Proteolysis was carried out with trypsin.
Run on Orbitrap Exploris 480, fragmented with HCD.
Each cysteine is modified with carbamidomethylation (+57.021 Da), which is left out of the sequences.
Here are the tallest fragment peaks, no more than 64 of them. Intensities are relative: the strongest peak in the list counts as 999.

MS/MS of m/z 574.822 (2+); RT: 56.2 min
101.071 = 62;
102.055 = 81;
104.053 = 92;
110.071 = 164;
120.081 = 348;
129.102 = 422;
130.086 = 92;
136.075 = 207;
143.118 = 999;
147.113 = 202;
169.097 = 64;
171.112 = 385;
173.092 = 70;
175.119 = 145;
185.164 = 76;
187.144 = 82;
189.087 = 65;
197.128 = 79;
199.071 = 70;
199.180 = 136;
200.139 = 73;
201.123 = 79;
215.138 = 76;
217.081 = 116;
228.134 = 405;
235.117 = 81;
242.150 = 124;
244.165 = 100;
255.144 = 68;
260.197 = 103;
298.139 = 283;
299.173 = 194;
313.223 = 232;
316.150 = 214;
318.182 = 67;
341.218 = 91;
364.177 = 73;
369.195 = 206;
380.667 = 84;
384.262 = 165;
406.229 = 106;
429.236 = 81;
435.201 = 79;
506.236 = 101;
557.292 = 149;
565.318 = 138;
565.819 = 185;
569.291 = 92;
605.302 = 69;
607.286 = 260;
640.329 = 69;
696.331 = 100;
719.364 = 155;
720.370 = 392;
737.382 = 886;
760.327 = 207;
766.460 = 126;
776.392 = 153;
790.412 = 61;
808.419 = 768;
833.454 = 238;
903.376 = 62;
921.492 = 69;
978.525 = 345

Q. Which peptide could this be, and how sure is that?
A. GLGIAPAYSATK
Match confidence: highly likely, 90%

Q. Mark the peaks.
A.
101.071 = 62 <?>;
102.055 = 81 <?>;
104.053 = 92 <?>;
110.071 = 164 <?>;
120.081 = 348 <?>;
129.102 = 422 <y1-18>;
130.086 = 92 <y1-17>;
136.075 = 207 <imm Y>;
143.118 = 999 <a2>;
147.113 = 202 <y1>;
169.097 = 64 <internal AP>;
171.112 = 385 <b2>;
173.092 = 70 <internal AT>;
175.119 = 145 <?>;
185.164 = 76 <?>;
187.144 = 82 <?>;
189.087 = 65 <?>;
197.128 = 79 <?>;
199.071 = 70 <?>;
199.180 = 136 <?>;
200.139 = 73 <a3>;
201.123 = 79 <?>;
215.138 = 76 <?>;
217.081 = 116 <?>;
228.134 = 405 <b3>;
235.117 = 81 <?>;
242.150 = 124 <internal GIA>;
244.165 = 100 <?>;
255.144 = 68 <?>;
260.197 = 103 <?>;
298.139 = 283 <?>;
299.173 = 194 <?>;
313.223 = 232 <a4>;
316.150 = 214 <?>;
318.182 = 67 <?>;
341.218 = 91 <b4>;
364.177 = 73 <?>;
369.195 = 206 <y7(2+)>;
380.667 = 84 <?>;
384.262 = 165 <?>;
406.229 = 106 <y4>;
429.236 = 81 <?>;
435.201 = 79 <?>;
506.236 = 101 <?>;
557.292 = 149 <?>;
565.318 = 138 <?>;
565.819 = 185 <precursor-18(2+)>;
569.291 = 92 <y5>;
605.302 = 69 <?>;
607.286 = 260 <?>;
640.329 = 69 <y6>;
696.331 = 100 <?>;
719.364 = 155 <?>;
720.370 = 392 <?>;
737.382 = 886 <y7>;
760.327 = 207 <?>;
766.460 = 126 <?>;
776.392 = 153 <?>;
790.412 = 61 <y8-18>;
808.419 = 768 <y8>;
833.454 = 238 <?>;
903.376 = 62 <?>;
921.492 = 69 <?>;
978.525 = 345 <y10>
Looks chimeric with: DTVILTAGCAK/2 at m/z 574.80, with b2 = 217.081; b3 = 316.150; b4 = 429.236; y4 = 435.201; y5 = 506.236; y6 = 607.286; y7 = 720.370; y8 = 833.454